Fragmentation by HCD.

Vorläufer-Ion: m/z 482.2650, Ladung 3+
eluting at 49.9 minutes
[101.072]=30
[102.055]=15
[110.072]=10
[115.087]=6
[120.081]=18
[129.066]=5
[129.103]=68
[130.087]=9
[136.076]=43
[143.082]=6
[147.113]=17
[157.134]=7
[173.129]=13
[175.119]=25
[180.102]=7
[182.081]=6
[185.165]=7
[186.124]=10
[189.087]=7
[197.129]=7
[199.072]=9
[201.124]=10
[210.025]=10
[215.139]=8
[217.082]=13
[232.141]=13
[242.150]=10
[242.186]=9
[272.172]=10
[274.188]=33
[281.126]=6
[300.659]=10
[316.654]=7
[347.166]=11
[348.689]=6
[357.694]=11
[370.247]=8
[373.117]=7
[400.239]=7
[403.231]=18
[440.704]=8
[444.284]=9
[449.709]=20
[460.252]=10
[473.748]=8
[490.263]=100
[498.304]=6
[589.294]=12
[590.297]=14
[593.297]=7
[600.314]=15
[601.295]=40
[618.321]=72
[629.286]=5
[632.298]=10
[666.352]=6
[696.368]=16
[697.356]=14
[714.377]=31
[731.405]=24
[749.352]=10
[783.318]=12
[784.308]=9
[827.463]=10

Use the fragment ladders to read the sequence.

The uncharged mass of the precursor at m/z 482.2650 (3+) is 1443.773 Da.

With water plus a proton (19.018) as the starting point, the y ladder from the C-terminus reads:
y1 175.119: +156.101 = R
y2 274.188: +99.069 = V
y3 403.231: +129.043 = maybe E
y4 490.263: +87.032 = S
y5 618.321: +128.058 = Q
y6 731.405: +113.084 = L/I
Taking the last y ion from MH+ leaves 713.38 = an open gap

Reading from the N-terminal end, the b series starts at a proton (1.007):
b2 242.186: +241.179 = a gap that could be K + L/I
b3 370.247: +128.061 = Q
b4 498.304: +128.057 = Q
b6 714.377: +216.073 = a gap that could be D + T, or E + S
b7 827.463: +113.086 = L/I

Together the steps give [241.179]QQ[216.073]LQS[129.043]VR, with each open stretch written as its mass. L stands for leucine or isoleucine, which have the same mass.

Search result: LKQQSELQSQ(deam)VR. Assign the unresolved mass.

The gap of 241.179 is LK, calculated 241.179.
The gap of 216.073 is SE, calculated 216.075.
The gap of 129.043 is Q(deam), calculated 129.043.
Its calculated mass is 1443.768 Da, and the precursor gives 1443.773.

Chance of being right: 99%
Peak assignments:
Q immonium: 101.072
E immonium: 102.055
y1: 175.119
internal SE-CO: 189.087
internal SE-H2O: 199.072
internal SE: 217.082
internal LQ: 242.150
b2: 242.186
y2: 274.188
y5-H2O^2+: 300.659
b6-H2O^2+: 348.689
b6^2+: 357.694
b3: 370.247
y3: 403.231
y4: 490.263
b4: 498.304
y10-H2O^2+: 593.297
y5-H2O: 600.314
y5-NH3: 601.295
y5: 618.321
y11^2+: 666.352
b6-H2O: 696.368
b6-NH3: 697.356
b6: 714.377
y6: 731.405
b7: 827.463